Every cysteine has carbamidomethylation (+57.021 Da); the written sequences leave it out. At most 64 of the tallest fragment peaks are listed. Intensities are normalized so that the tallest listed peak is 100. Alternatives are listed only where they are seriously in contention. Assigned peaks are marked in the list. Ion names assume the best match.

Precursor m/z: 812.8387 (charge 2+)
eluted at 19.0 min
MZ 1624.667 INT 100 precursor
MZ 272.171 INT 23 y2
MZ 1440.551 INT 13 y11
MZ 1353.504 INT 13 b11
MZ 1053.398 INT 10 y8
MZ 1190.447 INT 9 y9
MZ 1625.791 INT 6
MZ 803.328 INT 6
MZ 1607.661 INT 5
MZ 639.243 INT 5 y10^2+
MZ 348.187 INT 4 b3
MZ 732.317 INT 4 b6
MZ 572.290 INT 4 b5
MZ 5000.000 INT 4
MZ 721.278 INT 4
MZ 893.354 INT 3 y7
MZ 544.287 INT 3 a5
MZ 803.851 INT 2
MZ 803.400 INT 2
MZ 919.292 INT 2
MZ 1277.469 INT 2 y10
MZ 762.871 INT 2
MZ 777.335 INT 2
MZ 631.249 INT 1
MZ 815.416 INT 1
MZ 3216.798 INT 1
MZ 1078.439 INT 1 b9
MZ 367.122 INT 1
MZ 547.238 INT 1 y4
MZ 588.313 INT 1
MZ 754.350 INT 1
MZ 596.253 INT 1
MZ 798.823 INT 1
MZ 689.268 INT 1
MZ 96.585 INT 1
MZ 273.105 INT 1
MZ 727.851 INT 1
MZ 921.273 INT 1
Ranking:
- AIYSHCSQMCDPR (confidence 99%)
Modifications: only the fixed ones
Chemical formula: C65H101N21O22S3
Calculated mass: 1623.6592 Da
Mass error: +2.2 ppm
Share of listed intensity explained: 79%
Bonds covered: 7 of 12
Stretches of unproven order: A1-I2, S7-M9, C10-D11, P12-R13

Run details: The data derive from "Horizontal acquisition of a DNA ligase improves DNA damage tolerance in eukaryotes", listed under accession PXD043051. The biological source of the sample is Adineta vaga. The sample: material: whole animal soluble protein extract. The protease used was trypsin. Acquisition was done on timsTOF Pro.